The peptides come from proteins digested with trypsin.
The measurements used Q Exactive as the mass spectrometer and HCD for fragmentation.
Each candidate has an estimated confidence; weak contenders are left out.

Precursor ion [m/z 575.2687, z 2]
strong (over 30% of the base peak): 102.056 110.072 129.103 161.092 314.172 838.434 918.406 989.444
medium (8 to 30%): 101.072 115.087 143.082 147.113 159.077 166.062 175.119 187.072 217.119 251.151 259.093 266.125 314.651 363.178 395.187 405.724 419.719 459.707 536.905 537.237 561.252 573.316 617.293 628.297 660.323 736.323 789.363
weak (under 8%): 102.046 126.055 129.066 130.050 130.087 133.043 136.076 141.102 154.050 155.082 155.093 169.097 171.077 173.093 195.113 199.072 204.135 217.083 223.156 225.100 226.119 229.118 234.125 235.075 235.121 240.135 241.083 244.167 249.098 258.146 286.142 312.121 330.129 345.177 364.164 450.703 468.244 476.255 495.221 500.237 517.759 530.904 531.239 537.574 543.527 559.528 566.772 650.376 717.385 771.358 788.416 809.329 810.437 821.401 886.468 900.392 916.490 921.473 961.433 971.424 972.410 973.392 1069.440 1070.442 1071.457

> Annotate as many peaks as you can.
918.406 (b8), 161.092 (y2), 989.444 (b9), 102.056 (imm(E)), 789.363 (b7), 660.323 (b6), 143.082 (y2-H2O), 459.707 (b8 2+), 561.252 (b5), 395.187 (b7 2+), 971.424 (b9-H2O), 900.392 (b8-H2O), 495.221 (b9 2+), 345.177 (b3), 330.129 (EEA internal), 450.703 (b8-H2O 2+), 771.358 (b7-H2O), 972.410 (b9-NH3), 312.121 (EEA-H2O internal)

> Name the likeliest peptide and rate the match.
KSESEVEEAAA (confident)

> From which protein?
Drebrin (DBN1, Q16643), residues 271 to 281.

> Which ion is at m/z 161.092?
m/z 161.092 is identified as y2, representing the last 2 residues (AA), charge 1+.